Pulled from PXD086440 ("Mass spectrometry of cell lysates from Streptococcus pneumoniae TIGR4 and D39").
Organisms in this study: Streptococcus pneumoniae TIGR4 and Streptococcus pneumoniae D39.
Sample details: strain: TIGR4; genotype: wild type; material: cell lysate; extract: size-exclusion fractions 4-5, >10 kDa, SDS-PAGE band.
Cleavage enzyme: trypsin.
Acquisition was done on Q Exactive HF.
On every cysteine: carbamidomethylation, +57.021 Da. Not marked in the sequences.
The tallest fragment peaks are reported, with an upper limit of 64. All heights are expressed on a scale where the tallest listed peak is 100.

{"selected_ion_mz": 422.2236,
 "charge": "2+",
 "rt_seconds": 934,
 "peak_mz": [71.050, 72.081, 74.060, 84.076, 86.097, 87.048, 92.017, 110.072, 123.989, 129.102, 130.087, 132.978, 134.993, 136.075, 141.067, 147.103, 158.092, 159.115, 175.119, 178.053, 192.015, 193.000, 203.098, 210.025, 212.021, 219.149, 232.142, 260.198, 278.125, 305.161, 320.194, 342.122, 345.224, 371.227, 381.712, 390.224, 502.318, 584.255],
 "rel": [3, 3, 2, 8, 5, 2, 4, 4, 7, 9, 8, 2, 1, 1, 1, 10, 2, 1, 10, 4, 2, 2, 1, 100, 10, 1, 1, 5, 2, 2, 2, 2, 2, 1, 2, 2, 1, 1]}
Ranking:
- M[Oxidation]GHIELK, probability 0.90
Modifications: oxidation on M1 | Precursor error: +0.7 ppm | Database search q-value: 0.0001 | Protein match: DNA-directed RNA polymerase subunit beta' (rpoC, Q04IK7) | Observed mass: 842.433 Da
Fragment matches: 129.102 [y1-H2O]; 130.087 [y1-NH3]; 260.198 [y2]; 86.097 [Imm-L/I]; 110.072 [Imm-H]; 320.194 [y5^2+]; 278.125 [b3-CH4SO]; 342.122 [b3]; 390.224 [precursor-CH4SO^2+]; 502.318 [y4]; 371.227 [y3-H2O]; 584.255 [b5]; 141.067 [b2-CH4SO]